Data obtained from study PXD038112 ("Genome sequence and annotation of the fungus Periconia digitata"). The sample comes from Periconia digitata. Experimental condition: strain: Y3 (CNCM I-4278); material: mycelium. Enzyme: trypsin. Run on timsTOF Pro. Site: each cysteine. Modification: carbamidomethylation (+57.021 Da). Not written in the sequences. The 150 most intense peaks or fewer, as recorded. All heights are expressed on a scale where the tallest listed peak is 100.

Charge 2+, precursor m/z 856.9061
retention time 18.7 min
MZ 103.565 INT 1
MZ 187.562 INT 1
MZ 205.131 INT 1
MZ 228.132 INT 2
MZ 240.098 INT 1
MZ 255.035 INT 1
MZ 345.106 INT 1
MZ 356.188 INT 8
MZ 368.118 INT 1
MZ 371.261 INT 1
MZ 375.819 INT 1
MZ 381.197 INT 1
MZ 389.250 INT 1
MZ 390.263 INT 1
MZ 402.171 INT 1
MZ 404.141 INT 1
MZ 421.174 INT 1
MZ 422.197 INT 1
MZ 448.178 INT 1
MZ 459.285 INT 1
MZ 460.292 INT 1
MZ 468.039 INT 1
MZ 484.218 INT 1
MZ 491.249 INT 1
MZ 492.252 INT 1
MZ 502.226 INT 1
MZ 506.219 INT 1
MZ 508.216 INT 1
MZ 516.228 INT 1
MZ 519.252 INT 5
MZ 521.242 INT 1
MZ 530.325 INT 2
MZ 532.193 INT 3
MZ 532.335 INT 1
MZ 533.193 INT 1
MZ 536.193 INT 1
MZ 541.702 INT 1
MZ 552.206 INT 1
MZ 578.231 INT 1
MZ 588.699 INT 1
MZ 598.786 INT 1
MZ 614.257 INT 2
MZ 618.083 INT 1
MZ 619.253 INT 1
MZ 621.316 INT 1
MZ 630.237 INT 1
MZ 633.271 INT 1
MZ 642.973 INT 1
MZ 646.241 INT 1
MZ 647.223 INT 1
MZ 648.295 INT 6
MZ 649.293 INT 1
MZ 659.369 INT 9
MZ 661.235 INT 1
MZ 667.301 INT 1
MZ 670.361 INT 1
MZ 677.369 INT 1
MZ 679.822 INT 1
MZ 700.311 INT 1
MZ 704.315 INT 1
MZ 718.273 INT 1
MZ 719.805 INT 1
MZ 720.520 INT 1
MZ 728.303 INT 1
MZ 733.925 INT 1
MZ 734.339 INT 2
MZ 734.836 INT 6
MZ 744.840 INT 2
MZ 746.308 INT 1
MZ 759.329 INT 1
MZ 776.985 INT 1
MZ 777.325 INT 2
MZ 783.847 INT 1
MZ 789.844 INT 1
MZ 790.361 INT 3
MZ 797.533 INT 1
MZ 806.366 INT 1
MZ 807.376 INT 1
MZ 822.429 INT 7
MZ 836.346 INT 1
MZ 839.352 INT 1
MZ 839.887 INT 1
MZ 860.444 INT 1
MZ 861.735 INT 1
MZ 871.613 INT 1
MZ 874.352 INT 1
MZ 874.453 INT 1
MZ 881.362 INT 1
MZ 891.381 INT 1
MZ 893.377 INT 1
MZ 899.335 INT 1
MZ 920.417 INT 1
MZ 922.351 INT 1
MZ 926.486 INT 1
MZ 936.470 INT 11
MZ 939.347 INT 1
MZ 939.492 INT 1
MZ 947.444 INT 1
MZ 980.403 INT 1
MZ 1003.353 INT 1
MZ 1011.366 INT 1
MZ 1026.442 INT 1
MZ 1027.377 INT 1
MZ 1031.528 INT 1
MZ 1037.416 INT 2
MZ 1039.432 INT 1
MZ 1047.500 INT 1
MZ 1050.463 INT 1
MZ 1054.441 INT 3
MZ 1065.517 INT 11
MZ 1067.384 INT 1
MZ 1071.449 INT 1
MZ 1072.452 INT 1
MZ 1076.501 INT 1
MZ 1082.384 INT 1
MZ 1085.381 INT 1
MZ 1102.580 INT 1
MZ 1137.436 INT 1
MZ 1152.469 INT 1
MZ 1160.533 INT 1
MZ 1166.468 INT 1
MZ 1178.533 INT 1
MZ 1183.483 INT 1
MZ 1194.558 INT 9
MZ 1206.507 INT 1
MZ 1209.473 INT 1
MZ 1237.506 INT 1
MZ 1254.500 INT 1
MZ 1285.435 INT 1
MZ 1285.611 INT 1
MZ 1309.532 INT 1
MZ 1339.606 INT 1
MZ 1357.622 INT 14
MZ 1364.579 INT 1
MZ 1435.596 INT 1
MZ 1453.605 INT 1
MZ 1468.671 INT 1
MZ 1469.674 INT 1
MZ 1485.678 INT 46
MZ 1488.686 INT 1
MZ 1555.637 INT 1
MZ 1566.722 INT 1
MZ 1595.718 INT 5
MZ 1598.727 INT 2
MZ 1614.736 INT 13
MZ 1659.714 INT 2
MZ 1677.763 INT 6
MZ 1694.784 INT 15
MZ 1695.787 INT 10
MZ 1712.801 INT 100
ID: VQQYEENYEAAQLK
Probability: 0.99
Alternative assignments: none found
Modifications: none
Precursor mass error: -4.5 ppm
From protein: Kinesin motor domain-containing protein (PDIGIT_LOCUS701, A0A9W4XDF8)
Precursor neutral mass: 1711.798 Da
Order not fixed by the main ion series: A11-Q12, L13-K14
Annotation:
459.285 y4
530.325 y5
659.369 y6
822.429 y7
936.470 y8
1065.517 y9
1194.558 y10
1357.622 y11
1485.678 y12
807.376 y13(2+)
228.132 b2
356.188 b3
519.252 b4
648.295 b5
891.381 b7
1054.441 b8
1183.483 b9
1453.605 b12
1047.500 y9-H2O
1339.606 y11-H2O
734.339 y12-H2O(2+)
734.836 y12-NH3(2+)
1595.718 y13-H2O
502.226 b4-NH3
759.329 b6-H2O
874.352 b7-NH3
1037.416 b8-NH3
1166.468 b9-NH3
1237.506 b10-NH3
1435.596 b12-H2O
1026.442 a8
1712.801 parent
536.193 int(YEEN)
460.292 y4 M+1
649.293 b5 M+1